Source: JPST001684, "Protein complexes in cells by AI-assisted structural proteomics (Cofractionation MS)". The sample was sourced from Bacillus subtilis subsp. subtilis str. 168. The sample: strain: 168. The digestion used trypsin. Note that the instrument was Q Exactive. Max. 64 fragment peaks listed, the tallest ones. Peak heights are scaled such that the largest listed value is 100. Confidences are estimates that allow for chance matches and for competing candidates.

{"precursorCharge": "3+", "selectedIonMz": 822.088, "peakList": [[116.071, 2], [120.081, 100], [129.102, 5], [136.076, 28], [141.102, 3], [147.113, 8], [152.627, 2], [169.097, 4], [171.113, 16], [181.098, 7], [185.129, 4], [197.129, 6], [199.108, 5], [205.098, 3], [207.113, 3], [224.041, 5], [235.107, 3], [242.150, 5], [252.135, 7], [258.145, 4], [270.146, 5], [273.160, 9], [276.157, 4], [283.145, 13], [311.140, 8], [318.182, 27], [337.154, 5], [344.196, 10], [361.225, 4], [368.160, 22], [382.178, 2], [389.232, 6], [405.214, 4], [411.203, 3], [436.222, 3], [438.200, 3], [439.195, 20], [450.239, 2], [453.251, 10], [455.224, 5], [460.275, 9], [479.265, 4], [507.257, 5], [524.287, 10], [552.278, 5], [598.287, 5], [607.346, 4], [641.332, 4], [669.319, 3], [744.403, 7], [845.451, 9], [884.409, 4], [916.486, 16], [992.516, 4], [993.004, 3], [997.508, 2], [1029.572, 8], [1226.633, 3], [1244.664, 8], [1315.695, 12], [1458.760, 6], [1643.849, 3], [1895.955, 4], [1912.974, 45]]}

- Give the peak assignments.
  147.113: y1 +K | 276.157: y2 +E | 460.275: y4 +AL | 607.346: y5 +F | 744.403: y6 +H | 845.451: y7 +T | 916.486: y8 +A | 1029.572: y9 +I | 1244.664: y11 +SQ | 1315.695: y12 +A | 1458.760: y13 +E[Methyl] | 1643.849: y15 +GQ | 1912.974: y18 +PTA | 992.516: y19++ +A | 171.113: b2 +LG | 318.182: b3 +F | 552.278: b5 +YA | 129.102: y1-H2O | 258.145: y2-H2O | 450.239: y8-NH3++ | 1895.955: y18-NH3 | 524.287: a5 | 141.102: internal AP-CO | 169.097: internal AP | 181.098: internal PT-H2O | 185.129: internal IA | 199.108: internal PT | 205.098: internal GF | 207.113: internal YA-CO | 235.107: internal YA | 242.150: internal QI | 252.135: internal APT-H2O | 270.146: internal APT | 283.145: internal FY-CO | 311.140: internal FY | 368.160: internal GFY | 382.178: internal FYA | 439.195: internal GFYA | 455.224: internal PTAGQ | 598.287: internal PTAGQE[Methyl] | 120.081: imm F | 136.076: imm Y

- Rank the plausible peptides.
  #1 LGFYAPTAGQE[Methyl]ASQIATHFALEK | 0.90